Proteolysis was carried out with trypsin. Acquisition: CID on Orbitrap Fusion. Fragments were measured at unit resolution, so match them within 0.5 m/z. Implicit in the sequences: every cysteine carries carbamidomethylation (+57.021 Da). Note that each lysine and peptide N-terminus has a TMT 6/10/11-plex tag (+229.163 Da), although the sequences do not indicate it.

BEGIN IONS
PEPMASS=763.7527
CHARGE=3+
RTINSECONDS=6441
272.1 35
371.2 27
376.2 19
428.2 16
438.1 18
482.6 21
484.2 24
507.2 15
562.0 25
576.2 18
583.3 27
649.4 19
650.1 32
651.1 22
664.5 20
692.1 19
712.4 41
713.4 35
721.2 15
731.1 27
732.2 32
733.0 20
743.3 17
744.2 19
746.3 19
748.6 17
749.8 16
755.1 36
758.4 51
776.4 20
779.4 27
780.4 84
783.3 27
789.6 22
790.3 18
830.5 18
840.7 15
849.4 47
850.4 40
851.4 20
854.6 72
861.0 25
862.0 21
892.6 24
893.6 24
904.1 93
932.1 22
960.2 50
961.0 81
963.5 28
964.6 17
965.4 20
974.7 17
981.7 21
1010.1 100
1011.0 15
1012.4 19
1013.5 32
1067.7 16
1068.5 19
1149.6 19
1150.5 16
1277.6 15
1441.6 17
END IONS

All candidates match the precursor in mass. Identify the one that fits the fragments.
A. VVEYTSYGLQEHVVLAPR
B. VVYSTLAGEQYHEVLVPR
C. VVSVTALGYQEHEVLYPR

(B)
Series b and y, matched ions: 2 for A, 16 for B and 3 for C.

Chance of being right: 99%
Peak identities:
y2	272.1
y3	371.2
b2	428.2
y4	484.2
y5	583.3
y6	712.4
b5	779.4
b12-18^2	780.4
b12^2	789.6
y7	849.4
b6	892.6
b15^2	960.2
b7	963.5
b7 iso1	964.6
y8	1012.4
b9	1149.6
b9 iso1	1150.5
b10	1277.6